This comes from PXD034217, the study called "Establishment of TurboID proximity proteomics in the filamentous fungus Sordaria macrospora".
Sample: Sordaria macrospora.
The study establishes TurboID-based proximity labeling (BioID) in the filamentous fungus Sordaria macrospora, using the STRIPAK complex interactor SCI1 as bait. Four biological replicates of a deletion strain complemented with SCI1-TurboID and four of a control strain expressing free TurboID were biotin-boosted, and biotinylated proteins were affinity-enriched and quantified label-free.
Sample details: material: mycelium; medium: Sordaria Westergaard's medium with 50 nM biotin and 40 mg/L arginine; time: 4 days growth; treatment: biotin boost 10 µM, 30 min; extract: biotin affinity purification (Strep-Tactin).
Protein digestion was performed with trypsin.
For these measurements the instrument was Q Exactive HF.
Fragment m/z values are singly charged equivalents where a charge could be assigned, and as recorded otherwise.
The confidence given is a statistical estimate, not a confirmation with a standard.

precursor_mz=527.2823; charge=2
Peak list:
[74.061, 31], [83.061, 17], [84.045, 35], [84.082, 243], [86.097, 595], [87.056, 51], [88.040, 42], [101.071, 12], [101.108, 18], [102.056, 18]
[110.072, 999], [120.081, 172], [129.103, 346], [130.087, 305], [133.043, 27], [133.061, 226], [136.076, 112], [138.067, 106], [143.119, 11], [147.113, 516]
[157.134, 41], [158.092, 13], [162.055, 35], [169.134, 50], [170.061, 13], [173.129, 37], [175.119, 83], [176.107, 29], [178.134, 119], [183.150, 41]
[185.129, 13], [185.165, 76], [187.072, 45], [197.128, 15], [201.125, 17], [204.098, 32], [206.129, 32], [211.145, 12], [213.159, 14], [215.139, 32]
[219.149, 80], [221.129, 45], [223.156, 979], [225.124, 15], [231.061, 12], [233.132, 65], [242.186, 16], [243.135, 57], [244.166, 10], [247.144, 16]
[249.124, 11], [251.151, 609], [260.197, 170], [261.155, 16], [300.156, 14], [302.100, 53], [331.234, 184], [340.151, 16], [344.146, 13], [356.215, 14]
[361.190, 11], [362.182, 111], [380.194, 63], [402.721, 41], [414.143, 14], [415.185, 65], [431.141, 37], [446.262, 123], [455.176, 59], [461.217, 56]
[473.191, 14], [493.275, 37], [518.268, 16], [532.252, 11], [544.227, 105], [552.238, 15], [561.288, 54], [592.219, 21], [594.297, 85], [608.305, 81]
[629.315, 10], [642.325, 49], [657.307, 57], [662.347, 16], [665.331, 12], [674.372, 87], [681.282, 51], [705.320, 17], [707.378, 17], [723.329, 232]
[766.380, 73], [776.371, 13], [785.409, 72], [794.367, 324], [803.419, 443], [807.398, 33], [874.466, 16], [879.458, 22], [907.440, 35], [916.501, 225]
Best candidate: HIELDDALK - 0.99
Modifications: none
Taxon: Sordaria macrospora
Precursor neutral mass: 1052.550 Da
Matched peaks: imm E-H2O = 84.05, imm K-NH3 = 84.08, imm L/I = 86.10, imm D = 88.04, imm K = 101.11, imm E = 102.06, imm H = 110.07, y1-H2O = 129.10, y1-NH3 = 130.09, y1 = 147.11, int AL-CO = 157.13, int AL = 185.13, int DA = 187.07, int IE-CO = 215.14, a2 = 223.16, int IE-H2O = 225.12, int DD = 231.06, y2-H2O = 242.19, int IE = 243.14, b4^2 = 247.14, b2 = 251.15, y2 = 260.20, int DAL = 300.16, int DDA = 302.10, y3 = 331.23, int LDD = 344.15, b3-H2O = 362.18, b3 = 380.19, int LDDA = 415.19, y4 = 446.26, int ELDD = 473.19, b4 = 493.28, y5 = 561.29, b5 = 608.31, y6 = 674.37, b6-H2O = 705.32, b6 = 723.33, y7-H2O = 785.41, b7 = 794.37, y7 = 803.42, y8 = 916.50